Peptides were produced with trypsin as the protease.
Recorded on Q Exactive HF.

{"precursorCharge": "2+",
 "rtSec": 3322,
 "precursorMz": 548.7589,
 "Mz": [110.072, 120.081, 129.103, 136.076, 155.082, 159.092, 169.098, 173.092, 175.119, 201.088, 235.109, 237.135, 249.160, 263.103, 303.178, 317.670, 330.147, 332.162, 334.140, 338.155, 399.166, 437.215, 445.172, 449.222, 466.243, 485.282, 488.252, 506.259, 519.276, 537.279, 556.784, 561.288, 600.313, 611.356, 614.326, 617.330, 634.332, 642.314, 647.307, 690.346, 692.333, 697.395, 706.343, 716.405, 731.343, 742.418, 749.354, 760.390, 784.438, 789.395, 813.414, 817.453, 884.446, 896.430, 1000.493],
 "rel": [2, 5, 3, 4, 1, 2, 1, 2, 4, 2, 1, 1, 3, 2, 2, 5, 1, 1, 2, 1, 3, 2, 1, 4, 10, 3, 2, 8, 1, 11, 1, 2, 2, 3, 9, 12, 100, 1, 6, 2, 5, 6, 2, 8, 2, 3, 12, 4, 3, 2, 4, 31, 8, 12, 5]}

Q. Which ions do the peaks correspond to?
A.
| m/z | ion |
|---|---|
| 175.119 | y1 |
| 303.178 | y3 |
| 466.243 | y4 |
| 537.279 | y5 |
| 634.332 | y6 |
| 317.670 | y6^2+ |
| 749.354 | y7 |
| 896.430 | y8 |
| 201.088 | b2 |
| 731.343 | y7-18 |
| 330.147 | b3-18 |
| 445.172 | b4-18 |
| 173.092 | a2 |
| 169.098 | int. PA |
| 235.109 | int. AY |
| 263.103 | int. FD |
| 332.162 | int. PAY |
| 334.140 | int. AFD |
| 120.081 | Imm-F |
| 136.076 | Imm-Y |

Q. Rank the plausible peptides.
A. EAFDPAYGAR, 0.99